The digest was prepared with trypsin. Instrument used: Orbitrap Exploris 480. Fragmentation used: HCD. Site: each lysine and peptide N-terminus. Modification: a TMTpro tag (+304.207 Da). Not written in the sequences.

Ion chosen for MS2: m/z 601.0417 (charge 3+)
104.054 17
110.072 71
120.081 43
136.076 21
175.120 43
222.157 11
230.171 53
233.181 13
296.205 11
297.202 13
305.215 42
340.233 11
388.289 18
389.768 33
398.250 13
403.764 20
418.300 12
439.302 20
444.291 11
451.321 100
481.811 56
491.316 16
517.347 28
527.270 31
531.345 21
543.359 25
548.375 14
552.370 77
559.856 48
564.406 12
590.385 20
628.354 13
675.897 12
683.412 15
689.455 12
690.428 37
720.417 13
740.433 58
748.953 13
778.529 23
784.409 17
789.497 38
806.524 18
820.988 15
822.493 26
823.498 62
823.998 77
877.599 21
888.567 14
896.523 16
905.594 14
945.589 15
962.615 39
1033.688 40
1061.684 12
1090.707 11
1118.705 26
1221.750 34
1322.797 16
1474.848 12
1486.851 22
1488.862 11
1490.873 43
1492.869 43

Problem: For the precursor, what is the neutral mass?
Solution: 1800.103 Da. Working: subtract the proton mass 1.00728 from the m/z, then multiply by 3.

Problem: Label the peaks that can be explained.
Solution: 451.321 (y1 +K), 552.370 (y2 +T), 683.412 (y3 +M), 740.433 (y4 +G), 896.523 (y6 +GV), 806.524 (b4), 403.764 (b4++), 905.594 (b5 +V), 962.615 (b6 +G), 481.811 (b6++), 1061.684 (b7 +V), 531.345 (b7++), 1118.705 (b8 +G), 559.856 (b8++), 675.897 (b10++ +MT), 1322.797 (y10-H2O), 543.359 (b2-NH3), 690.428 (b3-NH3), 789.497 (b4-NH3), 888.567 (b5-NH3), 444.291 (b5-H2O++), 945.589 (b6-NH3), 778.529 (a4), 877.599 (a5), 1033.688 (a7), 1090.707 (a8), 104.054 (Imm-M), 120.081 (Imm-F), 305.215 (intact tag)

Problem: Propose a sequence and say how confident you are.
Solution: RVFVVGVGMTK
Posterior probability: 99%

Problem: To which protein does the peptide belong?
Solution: Sterol carrier protein 2 (Scp2, P32020), residues 13 to 23.

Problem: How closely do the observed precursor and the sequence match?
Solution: Calculated m/z: 601.0386; error: +5.1 ppm.

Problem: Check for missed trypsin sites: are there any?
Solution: Missed after R1; count 1.

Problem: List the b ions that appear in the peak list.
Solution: b4, b5, b6, b7, b8 and b10.